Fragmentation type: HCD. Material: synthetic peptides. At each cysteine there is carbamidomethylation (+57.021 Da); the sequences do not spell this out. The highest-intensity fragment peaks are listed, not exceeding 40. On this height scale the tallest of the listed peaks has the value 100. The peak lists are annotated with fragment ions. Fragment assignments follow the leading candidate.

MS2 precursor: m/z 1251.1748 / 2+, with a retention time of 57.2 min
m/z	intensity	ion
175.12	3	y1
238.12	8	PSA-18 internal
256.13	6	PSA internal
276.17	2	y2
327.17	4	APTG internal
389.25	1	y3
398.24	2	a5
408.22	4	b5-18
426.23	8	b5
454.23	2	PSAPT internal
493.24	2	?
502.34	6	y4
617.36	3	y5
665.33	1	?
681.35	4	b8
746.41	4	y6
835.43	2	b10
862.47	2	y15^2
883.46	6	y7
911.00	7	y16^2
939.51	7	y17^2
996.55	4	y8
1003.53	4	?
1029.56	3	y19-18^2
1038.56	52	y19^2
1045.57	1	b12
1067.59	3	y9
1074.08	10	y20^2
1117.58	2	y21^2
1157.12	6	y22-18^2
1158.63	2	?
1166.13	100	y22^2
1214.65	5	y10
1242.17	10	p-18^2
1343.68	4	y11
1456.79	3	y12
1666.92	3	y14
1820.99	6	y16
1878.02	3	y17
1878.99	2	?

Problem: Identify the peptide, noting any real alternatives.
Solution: AVPSAPTGPGPLLEFALHEDLLTR - 99%